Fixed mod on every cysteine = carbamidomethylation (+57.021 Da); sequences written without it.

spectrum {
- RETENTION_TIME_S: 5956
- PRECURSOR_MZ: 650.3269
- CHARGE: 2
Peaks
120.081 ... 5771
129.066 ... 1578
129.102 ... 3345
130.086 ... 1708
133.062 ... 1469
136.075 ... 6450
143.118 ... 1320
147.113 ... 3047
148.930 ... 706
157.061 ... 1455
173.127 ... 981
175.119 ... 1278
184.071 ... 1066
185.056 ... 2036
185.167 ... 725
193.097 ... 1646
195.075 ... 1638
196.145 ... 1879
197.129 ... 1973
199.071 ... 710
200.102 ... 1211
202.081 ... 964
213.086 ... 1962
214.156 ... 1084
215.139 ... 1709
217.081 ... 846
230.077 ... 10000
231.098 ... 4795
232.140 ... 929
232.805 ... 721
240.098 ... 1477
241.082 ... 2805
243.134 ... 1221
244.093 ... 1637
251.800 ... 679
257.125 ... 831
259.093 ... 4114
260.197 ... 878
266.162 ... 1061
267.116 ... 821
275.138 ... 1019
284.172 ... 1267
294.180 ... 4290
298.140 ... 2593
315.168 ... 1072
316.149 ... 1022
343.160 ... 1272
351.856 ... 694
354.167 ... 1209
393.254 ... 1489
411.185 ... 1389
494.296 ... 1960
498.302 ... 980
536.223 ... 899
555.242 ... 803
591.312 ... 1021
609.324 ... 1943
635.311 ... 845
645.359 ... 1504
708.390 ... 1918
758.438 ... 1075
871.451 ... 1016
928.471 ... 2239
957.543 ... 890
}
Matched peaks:
- y1, 147.113
- y2, 294.180
- y3, 393.254
- y4, 494.296
- y5, 609.324
- y6, 708.390
- y7, 871.451
- y8, 928.471
- b2, 259.093
- y1-H2O, 129.102
- y1-NH3, 130.086
- y5-H2O, 591.312
- b2-H2O, 241.082
- b3-H2O, 354.167
- b4-H2O, 411.185
- a2, 231.098
- internal-DT-H2O, 199.071
- internal-EI-CO, 215.139
- internal-DT, 217.081
- internal-EI, 243.134
- internal-VDT-H2O, 298.140
- internal-VDT, 316.149
- immonium F, 120.081
- immonium Y, 136.075
Peptide: EEIGYVDTVFK
Certainty: very strong, 99%
Alternative assignments: none
Modified residues: none
Elemental formula: C60H90N12O20
Calculated mass: 1298.6394 Da
Precursor error: -0.1 ppm
Intensity explained: 51%
Bond coverage: 9 of 10
Precursor neutral mass: 1298.639 Da
Order taken from the database: none

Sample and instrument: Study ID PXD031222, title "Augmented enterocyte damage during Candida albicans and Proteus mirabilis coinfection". Species in the dataset: Candida albicans and Proteus mirabilis HI4320. Recorded for this sample: strain: HI4320; medium: KBM cell culture medium; treatment: none (unconditioned medium); time: 5 h. The sample was digested using trypsin. Spectra from Q Exactive HF.